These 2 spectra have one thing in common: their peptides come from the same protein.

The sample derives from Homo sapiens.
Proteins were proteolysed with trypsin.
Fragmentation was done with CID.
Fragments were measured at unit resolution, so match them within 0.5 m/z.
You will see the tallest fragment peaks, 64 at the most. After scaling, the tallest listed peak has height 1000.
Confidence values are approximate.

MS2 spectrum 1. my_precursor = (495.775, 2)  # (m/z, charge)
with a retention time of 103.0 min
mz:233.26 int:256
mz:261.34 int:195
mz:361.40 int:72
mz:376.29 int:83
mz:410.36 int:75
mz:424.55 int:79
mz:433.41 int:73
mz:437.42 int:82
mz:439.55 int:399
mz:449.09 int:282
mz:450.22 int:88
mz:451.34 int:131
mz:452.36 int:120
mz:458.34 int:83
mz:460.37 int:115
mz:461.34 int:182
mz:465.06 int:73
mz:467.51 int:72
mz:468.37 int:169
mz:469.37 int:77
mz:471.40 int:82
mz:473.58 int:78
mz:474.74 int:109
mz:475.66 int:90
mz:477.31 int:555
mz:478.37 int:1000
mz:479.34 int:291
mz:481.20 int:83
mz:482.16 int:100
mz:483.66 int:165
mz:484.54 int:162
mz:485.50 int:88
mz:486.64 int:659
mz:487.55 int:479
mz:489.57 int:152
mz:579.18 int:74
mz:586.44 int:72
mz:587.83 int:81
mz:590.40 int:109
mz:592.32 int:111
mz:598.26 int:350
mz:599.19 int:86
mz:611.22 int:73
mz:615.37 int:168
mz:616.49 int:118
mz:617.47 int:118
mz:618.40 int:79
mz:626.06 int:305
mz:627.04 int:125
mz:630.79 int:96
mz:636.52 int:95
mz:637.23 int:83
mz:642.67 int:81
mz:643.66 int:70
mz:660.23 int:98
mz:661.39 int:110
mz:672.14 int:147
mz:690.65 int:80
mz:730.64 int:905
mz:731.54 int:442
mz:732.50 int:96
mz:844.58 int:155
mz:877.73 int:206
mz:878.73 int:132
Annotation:
y4 468.37
y5 +F 615.37
y6 +D 730.64
y7 +F 877.73
y7²⁺ 439.55
b2 +IF 261.34
b3 +D 376.29
b7 844.58
a2 233.26
parent-H2O²⁺ 486.64
y7 M+1 878.73
Match: IFDFHAIK (99%)

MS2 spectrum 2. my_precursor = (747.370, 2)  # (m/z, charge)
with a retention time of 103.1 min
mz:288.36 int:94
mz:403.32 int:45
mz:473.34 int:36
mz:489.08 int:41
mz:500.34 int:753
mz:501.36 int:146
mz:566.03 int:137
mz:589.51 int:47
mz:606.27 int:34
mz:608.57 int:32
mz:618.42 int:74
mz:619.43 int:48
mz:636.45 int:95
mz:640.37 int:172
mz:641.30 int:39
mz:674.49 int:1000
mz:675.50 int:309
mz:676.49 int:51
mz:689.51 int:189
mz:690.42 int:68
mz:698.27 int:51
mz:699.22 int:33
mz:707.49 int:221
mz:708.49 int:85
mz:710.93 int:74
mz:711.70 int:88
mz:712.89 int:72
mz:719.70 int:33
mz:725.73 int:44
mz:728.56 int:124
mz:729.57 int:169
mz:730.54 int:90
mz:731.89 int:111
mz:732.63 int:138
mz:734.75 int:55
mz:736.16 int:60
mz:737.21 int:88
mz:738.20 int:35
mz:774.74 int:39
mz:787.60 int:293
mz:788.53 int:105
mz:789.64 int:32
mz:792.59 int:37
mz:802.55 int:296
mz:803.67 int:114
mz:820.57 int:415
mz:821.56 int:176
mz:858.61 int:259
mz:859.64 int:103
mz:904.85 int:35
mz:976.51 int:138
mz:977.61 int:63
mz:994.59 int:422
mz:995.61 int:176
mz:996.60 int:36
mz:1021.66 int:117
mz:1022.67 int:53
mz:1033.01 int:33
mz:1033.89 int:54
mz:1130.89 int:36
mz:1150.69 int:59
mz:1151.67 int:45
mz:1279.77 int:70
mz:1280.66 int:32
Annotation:
y2 +LR 288.36
y3 +D 403.32
y4 +P 500.34
y5 +C(pam) 674.49
y6 +I 787.60
y7 +A 858.61
y8 +Y 1021.66
y9 +E 1150.69
y10 +E 1279.77
y10²⁺ 640.37
b4 473.34
b5 +Y 636.45
b6 +A 707.49
b7 +I 820.57
b8 +C(pam) 994.59
b5-H2O 618.42
b6-H2O 689.51
b7-H2O 802.55
b8-H2O 976.51
a5 608.57
a7 792.59
y4 M+1 501.36
y5 M+1 675.50
b6-H2O M+1 690.42
b6 M+1 708.49
y6 M+1 788.53
b7-H2O M+1 803.67
b7 M+1 821.56
y7 M+1 859.64
b8 M+1 995.61
y8 M+1 1022.67
y9 M+1 1151.67
y10 M+1 1280.66
Match: TIEEYAIC(pam)PDLR (90%)

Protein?
Phosphoglucomutase-like protein 5 (PGM5, Q15124).

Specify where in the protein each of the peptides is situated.
TIEEYAICPDLR (158-169), IFDFHAIK (207-214).

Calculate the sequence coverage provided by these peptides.
20 of 567 residues; coverage 4%.